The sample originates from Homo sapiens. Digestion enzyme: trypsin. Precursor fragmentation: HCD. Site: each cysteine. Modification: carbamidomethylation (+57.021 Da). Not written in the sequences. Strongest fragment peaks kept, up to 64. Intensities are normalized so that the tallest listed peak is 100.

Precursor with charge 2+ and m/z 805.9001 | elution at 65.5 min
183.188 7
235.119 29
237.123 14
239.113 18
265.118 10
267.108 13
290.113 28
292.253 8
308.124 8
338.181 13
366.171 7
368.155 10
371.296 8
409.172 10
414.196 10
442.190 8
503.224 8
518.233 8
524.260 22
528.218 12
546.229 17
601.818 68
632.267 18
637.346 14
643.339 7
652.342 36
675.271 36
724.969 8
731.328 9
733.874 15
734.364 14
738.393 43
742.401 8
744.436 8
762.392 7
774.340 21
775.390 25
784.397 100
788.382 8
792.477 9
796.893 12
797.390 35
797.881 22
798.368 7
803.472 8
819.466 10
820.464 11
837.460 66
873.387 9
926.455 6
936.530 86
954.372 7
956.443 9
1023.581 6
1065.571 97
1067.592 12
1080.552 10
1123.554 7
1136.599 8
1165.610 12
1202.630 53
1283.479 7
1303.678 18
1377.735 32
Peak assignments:
338.181: y2 +YR
524.260: y3 +W
637.346: y4 +L
738.393: y5 +T
837.460: y6 +V
936.530: y7 +V
1065.571: y8 +E
1202.630: y9 +H
601.818: y9^2
1303.678: y10 +T
652.342: y10^2
733.874: y11^2 +Y
308.124: b2 +[Carbamyl]-TY
409.172: b3 +T
546.229: b4 +H
675.271: b5 +E
774.340: b6 +V
643.339: y10-H2O^2
290.113: b2-H2O
528.218: b4-H2O
956.443: b8-H2O
518.233: a4
796.893: p-H2O^2
797.390: p-NH3^2
237.123: internal YT-CO
239.113: internal TH
265.118: internal YT
267.108: internal HE
368.155: internal THE
Shortlist:
#1 [Carbamyl]-TYTHEVVTLWYR (high, 99%)
Mods: carbamylation on the N-terminus
Theoretical neutral mass: 1609.7889 Da
Precursor neutral mass: 1609.786 Da